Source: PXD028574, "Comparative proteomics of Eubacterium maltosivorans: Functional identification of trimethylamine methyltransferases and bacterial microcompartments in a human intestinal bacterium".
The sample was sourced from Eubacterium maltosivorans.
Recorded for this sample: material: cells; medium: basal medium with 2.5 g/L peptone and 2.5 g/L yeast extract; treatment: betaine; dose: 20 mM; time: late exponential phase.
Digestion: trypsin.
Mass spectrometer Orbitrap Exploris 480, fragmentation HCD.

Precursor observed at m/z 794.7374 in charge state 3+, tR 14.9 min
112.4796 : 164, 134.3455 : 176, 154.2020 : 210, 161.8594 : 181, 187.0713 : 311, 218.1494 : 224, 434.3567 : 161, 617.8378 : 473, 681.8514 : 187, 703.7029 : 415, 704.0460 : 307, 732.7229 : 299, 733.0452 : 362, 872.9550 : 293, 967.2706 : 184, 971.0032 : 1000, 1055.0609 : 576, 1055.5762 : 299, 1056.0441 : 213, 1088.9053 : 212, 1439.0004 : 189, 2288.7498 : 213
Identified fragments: 218.1494 is y2 +AK | 872.9550 is y15 2+ | 971.0032 is y17 2+ +PV | 1055.0609 is y19 2+ +PA | 703.7029 is y19 3+ | 187.0713 is b2 +GE
Leading candidate: GESPAPVPVRNDQMARPAYQAK
Estimated confidence: uncertain, 60%
Measured neutral mass: 2381.190 Da